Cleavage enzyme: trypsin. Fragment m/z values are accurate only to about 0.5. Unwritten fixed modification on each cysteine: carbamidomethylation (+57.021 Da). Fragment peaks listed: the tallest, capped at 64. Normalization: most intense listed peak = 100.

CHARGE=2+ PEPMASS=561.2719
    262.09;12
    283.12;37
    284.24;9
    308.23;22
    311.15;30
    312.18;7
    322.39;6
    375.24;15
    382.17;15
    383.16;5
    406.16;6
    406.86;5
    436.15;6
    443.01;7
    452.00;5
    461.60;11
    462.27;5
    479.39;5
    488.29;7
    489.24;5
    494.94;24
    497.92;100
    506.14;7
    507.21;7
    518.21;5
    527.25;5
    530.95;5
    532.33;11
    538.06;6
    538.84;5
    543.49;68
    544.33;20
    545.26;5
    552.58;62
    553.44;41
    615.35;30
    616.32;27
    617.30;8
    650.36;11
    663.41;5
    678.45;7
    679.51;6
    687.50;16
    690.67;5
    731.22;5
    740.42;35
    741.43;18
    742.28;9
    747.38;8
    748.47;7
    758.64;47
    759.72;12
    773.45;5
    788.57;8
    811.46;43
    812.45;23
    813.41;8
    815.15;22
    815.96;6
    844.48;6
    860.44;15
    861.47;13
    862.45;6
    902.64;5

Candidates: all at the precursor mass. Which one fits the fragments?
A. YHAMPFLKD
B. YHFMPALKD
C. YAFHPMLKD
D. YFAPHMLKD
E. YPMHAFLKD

Answer D: YFAPHMLKD.

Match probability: 99%
Interpreted peaks: y2 (262.09), a2 (283.12), b2 (311.15), y3 (375.24), b3 (382.17), b3 13C (383.16), b4 (479.39), y4-H2O (488.29), b8 2+ (494.94), p-H2O 2+ (552.58), b5 (616.32), b5 13C (617.30), y6 (740.42), y6 13C (741.43), b6 (747.38), y7 (811.46), y7 13C (812.45), b7 (860.44)